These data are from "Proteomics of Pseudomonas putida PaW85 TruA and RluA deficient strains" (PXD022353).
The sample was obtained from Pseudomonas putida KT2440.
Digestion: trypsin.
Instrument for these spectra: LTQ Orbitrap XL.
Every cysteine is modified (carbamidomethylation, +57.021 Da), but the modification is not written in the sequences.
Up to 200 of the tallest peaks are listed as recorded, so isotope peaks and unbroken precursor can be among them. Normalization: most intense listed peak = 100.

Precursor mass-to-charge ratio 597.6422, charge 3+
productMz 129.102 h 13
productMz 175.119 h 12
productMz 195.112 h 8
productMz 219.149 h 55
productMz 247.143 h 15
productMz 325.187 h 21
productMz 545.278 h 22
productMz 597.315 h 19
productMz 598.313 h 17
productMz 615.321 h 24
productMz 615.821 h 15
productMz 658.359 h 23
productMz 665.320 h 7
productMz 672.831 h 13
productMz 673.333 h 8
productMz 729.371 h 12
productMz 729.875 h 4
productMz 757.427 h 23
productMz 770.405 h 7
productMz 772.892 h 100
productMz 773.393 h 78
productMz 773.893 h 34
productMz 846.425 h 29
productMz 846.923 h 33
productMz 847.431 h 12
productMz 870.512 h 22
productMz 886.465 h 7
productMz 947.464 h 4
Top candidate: VFSLDTGRLHPETYR (very strong)
Modifications: none; Molecular formula: C80H123N23O24; Explained intensity: 71%; Backbone bonds with an ion: 7 of 14; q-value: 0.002; Protein: Adenosine 5'-phosphosulfate reductase (cysH, Q88KG2); Protein positions: 59-73; Precursor neutral mass: 1789.905 Da
Matched peaks:
y1: 175.119
a2: 219.149
b2: 247.143
y10++: 615.321
y10++ 13C: 615.821
y5: 665.320
y11++: 672.831
y11++ 13C: 673.333
y12++: 729.371
y12++ 13C: 729.875
y13++: 772.892
y13++ 13C: 773.393
y13++ 13C2: 773.893
y14++: 846.425
y14++ 13C: 846.923
y14++ 13C2: 847.431